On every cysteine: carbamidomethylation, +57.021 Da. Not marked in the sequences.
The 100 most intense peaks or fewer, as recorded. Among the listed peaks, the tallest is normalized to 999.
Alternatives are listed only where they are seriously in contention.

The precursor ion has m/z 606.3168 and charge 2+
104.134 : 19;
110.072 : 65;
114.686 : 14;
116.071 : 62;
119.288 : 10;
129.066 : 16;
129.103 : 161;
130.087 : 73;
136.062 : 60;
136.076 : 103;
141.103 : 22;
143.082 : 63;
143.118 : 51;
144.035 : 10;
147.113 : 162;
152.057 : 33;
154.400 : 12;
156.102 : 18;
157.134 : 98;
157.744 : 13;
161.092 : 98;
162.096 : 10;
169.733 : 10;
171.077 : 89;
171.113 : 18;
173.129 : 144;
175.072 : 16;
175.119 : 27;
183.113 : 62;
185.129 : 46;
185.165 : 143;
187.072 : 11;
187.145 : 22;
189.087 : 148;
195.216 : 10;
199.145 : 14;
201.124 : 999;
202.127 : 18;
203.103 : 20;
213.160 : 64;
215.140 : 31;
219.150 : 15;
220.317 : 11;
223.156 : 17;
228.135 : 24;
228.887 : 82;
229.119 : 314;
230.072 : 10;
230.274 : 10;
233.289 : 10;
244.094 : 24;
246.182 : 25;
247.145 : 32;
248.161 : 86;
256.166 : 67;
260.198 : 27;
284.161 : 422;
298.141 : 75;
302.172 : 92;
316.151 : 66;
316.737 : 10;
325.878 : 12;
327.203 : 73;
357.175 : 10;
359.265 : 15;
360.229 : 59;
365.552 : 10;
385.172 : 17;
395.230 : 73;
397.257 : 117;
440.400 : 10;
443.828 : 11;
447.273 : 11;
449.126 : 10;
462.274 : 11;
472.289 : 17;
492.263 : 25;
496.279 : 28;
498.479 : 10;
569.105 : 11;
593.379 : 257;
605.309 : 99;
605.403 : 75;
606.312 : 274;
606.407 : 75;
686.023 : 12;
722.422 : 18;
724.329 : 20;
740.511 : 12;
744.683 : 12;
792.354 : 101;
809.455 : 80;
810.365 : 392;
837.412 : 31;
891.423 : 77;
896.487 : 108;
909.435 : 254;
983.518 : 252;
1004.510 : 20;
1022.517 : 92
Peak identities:
- immonium H, 110.072
- y1-H2O, 129.103
- y1-NH3, 130.087
- y1, 147.113
- a2, 201.124
- a2 isotope, 202.127
- b2, 229.119
- y2, 260.198
- b3-H2O, 298.141
- b3, 316.151
- b4-H2O, 385.172
- y3, 397.257
- internal PVHI, 447.273
- y9++, 492.263
- y5, 593.379
- y6, 722.422
- y7, 809.455
- y8, 896.487
- y9, 983.518
Leading candidate: DLSSSEPVHIK
Confidence: very high
Not ruled out: none in contention
Modified residues: none; Formula: C52H86N14O19; Explained intensity: 39%; Bonds covered: 8 of 10; Taxon: Mus musculus; Neutral mass: 1210.619 Da; Stretches of unproven order: D1-L2, P7-V8

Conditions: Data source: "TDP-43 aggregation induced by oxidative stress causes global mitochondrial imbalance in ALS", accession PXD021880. The biological material was derived from Mus musculus. Digested with trypsin. Measurements were performed with Q Exactive HF as the instrument. The software merged each recognised isotope cluster into one peak at charge 1.